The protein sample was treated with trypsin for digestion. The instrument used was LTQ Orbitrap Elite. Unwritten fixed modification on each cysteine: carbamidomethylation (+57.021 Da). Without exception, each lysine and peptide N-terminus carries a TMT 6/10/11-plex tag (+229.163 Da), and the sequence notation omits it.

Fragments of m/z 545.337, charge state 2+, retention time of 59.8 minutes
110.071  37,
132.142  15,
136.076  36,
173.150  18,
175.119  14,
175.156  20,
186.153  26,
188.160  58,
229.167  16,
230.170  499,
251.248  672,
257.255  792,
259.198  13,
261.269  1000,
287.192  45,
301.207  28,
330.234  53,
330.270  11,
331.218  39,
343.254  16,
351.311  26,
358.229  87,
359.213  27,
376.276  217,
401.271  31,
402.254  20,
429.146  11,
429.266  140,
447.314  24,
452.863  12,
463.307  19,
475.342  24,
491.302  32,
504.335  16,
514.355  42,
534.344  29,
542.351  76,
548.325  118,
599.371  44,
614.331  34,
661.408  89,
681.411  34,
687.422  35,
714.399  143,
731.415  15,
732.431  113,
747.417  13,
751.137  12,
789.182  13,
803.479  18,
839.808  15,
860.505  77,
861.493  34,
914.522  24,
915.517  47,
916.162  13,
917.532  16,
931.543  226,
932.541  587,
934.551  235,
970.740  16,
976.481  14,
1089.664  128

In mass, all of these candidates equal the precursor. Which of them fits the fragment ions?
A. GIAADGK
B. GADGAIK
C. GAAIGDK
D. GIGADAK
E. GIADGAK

Answer: C, GAAIGDK. Number of matched b and y ions: 6 for A, 6 for B, 11 for C, 5 for D and 6 for E.

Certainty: 0.99
Marked peaks: 230.170 cleaved tag, 259.198 a1, 287.192 b1, 330.234 a2, 358.229 b2, 376.276 y1, 401.271 a3, 429.266 b3, 491.302 y2, 514.355 a4, 542.351 b4, 548.325 y3, 599.371 b5, 661.408 y4, 714.399 b6, 803.479 y6, 1089.664 parent